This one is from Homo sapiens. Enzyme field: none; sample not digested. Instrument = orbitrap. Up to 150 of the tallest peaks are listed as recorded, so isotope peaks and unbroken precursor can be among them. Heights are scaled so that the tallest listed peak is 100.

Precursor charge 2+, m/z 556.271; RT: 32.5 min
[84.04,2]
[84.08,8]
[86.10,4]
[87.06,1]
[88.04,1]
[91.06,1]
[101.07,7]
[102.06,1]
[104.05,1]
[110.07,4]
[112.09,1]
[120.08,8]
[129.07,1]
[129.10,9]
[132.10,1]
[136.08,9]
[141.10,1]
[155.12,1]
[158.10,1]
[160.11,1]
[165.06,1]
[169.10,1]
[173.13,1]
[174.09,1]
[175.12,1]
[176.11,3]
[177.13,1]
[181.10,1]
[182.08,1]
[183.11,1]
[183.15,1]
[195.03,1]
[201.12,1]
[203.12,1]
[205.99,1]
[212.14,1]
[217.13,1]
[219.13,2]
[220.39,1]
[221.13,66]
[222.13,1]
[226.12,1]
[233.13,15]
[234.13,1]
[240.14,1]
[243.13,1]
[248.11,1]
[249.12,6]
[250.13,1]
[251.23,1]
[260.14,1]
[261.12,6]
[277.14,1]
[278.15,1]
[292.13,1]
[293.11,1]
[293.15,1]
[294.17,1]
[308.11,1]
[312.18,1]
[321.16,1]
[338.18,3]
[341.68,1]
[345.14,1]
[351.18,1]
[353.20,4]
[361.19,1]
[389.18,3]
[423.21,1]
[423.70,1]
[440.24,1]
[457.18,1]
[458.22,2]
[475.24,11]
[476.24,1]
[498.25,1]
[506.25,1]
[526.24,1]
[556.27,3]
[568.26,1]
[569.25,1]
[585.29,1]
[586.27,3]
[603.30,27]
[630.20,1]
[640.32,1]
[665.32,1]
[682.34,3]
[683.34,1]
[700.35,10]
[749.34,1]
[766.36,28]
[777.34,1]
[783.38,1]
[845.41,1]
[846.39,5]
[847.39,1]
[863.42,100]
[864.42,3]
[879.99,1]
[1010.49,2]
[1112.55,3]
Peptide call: TFPYQHRY [confident, 99%]
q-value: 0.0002
Source protein: THO complex subunit 2 (THOC2, Q8NI27)
Position in protein: 514-521
Measured neutral mass: 1110.527 Da
Order not fixed by the main ion series: none
Fragment matches: y_1 = 182.08, y_2 = 338.18, y_3 = 475.24, y_4 = 603.30, y_5 = 766.36, y_6 = 863.42, y_7 = 1010.49, b_2 = 249.12, y_2-NH3 = 321.16, y_3-NH3 = 458.22, y_4-H2O = 585.29, y_4-NH3 = 586.27, y_5-NH3 = 749.34, y_6-NH3 = 846.39, y_6-NH3²⁺ = 423.70, a_2 = 221.13, precursor²⁺ = 556.27, PY-CO internal = 233.13, PY internal = 261.12, YQ internal = 292.13, HR internal = 294.17, PYQ internal = 389.18, PYQH internal = 526.24, PYQHR internal = 682.34, immonium Q-NH3 = 84.04, immonium Q = 101.07, immonium H = 110.07, immonium R-NH3 = 112.09, immonium F = 120.08, immonium Y = 136.08, a_2 M+1 = 222.13, PY-CO internal M+1 = 234.13, b_2 M+1 = 250.13, y_3 M+1 = 476.24, PYQHR internal M+1 = 683.34, y_6-NH3 M+1 = 847.39, y_6 M+1 = 864.42